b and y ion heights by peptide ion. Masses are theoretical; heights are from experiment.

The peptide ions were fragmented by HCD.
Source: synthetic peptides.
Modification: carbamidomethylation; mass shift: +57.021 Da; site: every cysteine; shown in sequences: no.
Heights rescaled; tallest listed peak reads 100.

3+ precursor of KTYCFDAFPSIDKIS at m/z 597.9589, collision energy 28
106.050=6 (y1)
219.134=3 (y2)
230.150=1 (b2)
347.229=4 (y3)
380.216=100 (y7²⁺)
393.213=2 (b3)
408.173=5 (b6²⁺)
443.692=3 (b7²⁺)
453.750=5 (y8²⁺)
462.256=5 (y4)
553.244=4 (b4)
575.340=6 (y5)
662.372=14 (y6)
700.312=3 (b5)
759.425=49 (y7)
815.339=11 (b6)
843.913=2 (b14²⁺)
886.376=51 (b7)
906.493=1 (y8)
1033.445=22 (b8)

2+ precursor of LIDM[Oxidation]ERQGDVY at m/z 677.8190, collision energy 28
182.081=38 (y1)
227.175=40 (b2)
281.150=21 (y2)
342.202=12 (b3)
451.724=2 (b7²⁺)
480.234=2 (b8²⁺)
489.238=3 (b4)
537.748=100 (b9²⁺)
581.257=2 (y5)
587.282=15 (b10²⁺)
618.280=3 (b5)
621.277=3 (y10²⁺)
737.358=10 (y6)
774.381=8 (b6)
866.400=9 (y7)
902.440=5 (b7)
959.461=5 (b8)
1013.436=11 (y8)
1074.488=49 (b9)
1128.463=75 (y9)
1173.557=16 (b10)
1241.547=6 (y10)

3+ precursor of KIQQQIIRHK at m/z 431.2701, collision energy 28
147.113=19 (y1)
242.186=5 (b2)
249.655=5 (b4²⁺)
284.172=4 (y2)
313.685=5 (b5²⁺)
370.245=4 (b3)
440.273=19 (y3)
461.783=8 (y7²⁺)
498.303=10 (b4)
504.819=13 (b8²⁺)
525.812=39 (y8²⁺)
553.357=57 (y4)
573.349=51 (b9²⁺)
582.354=100 (y9²⁺)
626.362=11 (b5)
666.441=29 (y5)
739.446=4 (b6)
794.500=13 (y6)
852.530=3 (b7)
922.558=13 (y7)

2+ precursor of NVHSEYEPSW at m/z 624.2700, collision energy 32
205.097=47 (y1)
292.129=42 (y2)
351.178=42 (b3)
389.182=61 (y3)
438.210=18 (b4)
567.252=35 (b5)
730.315=45 (b6)
859.358=100 (b7)
1043.443=16 (b9)

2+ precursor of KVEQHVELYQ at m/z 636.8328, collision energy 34
147.076=100 (y1)
228.171=1 (b2)
310.140=25 (y2)
311.669=4 (b5²⁺)
357.213=1 (b3)
361.203=6 (b6²⁺)
423.224=1 (y3)
425.725=36 (b7²⁺)
482.267=17 (b8²⁺)
485.272=3 (b4)
563.798=8 (b9²⁺)
622.331=11 (b5)
721.399=8 (b6)
788.394=2 (y6)
850.442=14 (b7)
963.526=12 (b8)
1045.495=1 (y8)
1126.589=11 (b9)

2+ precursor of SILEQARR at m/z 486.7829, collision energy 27
175.119=100 (y1)
201.123=92 (b2)
265.662=67 (y4²⁺)
314.207=23 (b3)
330.183=11 (y5²⁺)
331.220=5 (y2)
386.725=74 (y6²⁺)
402.257=10 (y3)
443.250=17 (b4)
530.316=20 (y4)
642.346=57 (b6)
659.358=23 (y5)
772.442=29 (y6)
798.447=73 (b7)

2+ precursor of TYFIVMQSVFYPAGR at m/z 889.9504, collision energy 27
175.119=4 (y1)
232.140=6 (y2)
265.118=44 (b2)
303.178=2 (y3)
400.230=100 (y4)
412.187=81 (b3)
512.764=1 (y9²⁺)
525.271=45 (b4)
563.294=51 (y5)
624.339=27 (b5)
710.362=66 (y6)
755.380=13 (b6)
757.895=2 (y13²⁺)
809.430=33 (y7)
883.438=6 (b7)
896.462=70 (y8)
970.470=6 (b8)
1024.521=65 (y9)
1155.562=94 (y10)
1216.607=5 (b10)
1254.630=70 (y11)
1367.714=17 (y12)
1514.782=6 (y13)

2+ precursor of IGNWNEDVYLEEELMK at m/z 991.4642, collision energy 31
147.113=15 (y1)
171.113=11 (b2)
278.153=23 (y2)
285.156=61 (b3)
391.237=22 (y3)
471.235=15 (b4)
520.280=21 (y4)
585.278=6 (b5)
649.323=33 (y5)
714.321=11 (b6)
778.365=42 (y6)
829.348=9 (b7)
849.390=3 (y13²⁺)
891.449=49 (y7)
906.411=1 (y14²⁺)
928.416=9 (b8)
1054.513=100 (y8)
1091.479=4 (b9)
1153.581=32 (y9)
1204.563=1 (b10)
1268.608=56 (y10)
1333.606=1 (b11)
1397.651=36 (y11)
1511.693=48 (y12)
1591.691=1 (b13)
1697.773=8 (y13)

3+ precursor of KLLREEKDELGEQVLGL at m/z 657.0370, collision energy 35
132.102=57 (y1)
189.123=89 (y2)
302.207=17 (y3)
506.793=6 (b8²⁺)
511.371=6 (b4)
571.314=15 (b9²⁺)
627.856=23 (b10²⁺)
656.367=19 (b11²⁺)
720.888=56 (b12²⁺)
769.457=17 (b6)
784.918=100 (b13²⁺)
834.452=43 (b14²⁺)
890.994=8 (b15²⁺)
897.552=10 (b7)
919.505=5 (b16²⁺)
1012.579=13 (b8)
1141.621=11 (b9)
1254.705=7 (b10)